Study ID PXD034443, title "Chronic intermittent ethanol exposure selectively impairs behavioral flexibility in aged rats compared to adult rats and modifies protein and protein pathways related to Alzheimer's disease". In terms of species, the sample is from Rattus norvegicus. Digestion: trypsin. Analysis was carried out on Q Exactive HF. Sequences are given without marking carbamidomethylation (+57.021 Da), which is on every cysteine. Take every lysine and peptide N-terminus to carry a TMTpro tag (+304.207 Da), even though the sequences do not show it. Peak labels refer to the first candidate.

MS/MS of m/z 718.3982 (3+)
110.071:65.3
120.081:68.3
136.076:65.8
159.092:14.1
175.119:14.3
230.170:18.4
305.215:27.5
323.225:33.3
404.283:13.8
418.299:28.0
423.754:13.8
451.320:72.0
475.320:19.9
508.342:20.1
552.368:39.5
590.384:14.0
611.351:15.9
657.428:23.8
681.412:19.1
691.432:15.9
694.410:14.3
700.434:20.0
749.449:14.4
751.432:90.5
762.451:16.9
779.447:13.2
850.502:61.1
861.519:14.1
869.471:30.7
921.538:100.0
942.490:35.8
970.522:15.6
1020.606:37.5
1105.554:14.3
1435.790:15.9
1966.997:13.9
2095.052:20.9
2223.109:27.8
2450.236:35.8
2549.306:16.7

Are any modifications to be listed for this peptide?
Negative.

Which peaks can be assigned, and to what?
451.320 is y(1), 552.368 is y(2), 681.412 is y(3), 869.471 is y(5), 970.522 is y(6), 694.410 is b(3), 751.432 is b(4), 850.502 is b(5), 921.538 is b(6), 1020.606 is b(7), 120.081 is F immonium, 136.076 is Y immonium, 305.215 is intact tag

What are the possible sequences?
EIFGVAVYTGMETK (prob. 98%)